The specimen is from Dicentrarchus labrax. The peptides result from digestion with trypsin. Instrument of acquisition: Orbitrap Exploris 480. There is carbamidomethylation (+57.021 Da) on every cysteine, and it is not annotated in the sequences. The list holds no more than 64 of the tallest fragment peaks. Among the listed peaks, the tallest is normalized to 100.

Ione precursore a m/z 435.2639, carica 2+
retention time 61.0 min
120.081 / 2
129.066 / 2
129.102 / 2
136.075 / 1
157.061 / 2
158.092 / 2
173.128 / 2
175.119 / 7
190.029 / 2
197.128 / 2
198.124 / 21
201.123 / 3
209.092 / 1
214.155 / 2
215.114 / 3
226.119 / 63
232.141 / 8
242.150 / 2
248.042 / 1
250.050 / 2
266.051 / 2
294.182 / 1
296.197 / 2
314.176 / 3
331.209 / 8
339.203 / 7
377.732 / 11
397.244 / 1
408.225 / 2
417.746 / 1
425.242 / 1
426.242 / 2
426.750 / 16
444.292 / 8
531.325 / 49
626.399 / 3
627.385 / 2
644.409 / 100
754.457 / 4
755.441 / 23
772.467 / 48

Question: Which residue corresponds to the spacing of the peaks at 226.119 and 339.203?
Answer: The spacing comes out at 113.084. That corresponds to leucine or isoleucine (L/I), residue mass 113.084.

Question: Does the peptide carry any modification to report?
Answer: No.

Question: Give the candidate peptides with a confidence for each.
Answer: PQLSLVGR, 99%

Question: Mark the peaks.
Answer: 158.092 is y1-17, 173.128 is int(LS-28), 175.119 is y1, 198.124 is a2, 201.123 is int(LS), 209.092 is b2-17, 214.155 is int(QL-28), 215.114 is y2-17, 226.119 is b2, 232.141 is y2, 242.150 is int(QL), 331.209 is y3, 339.203 is b3, 377.732 is y7-18^2, 408.225 is b4-18, 426.750 is parent-17^2, 444.292 is y4, 531.325 is y5, 626.399 is y6-18, 627.385 is y6-17, 644.409 is y6, 754.457 is y7-18, 755.441 is y7-17, 772.467 is y7

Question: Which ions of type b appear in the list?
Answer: b2 and b3.

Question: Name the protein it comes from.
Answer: Vitellogenin domain-containing protein (apobb.1, A0A8C4GX89), residues 1077 to 1084 (not unique: other genes encoding it, 1).

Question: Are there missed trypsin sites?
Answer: There are none.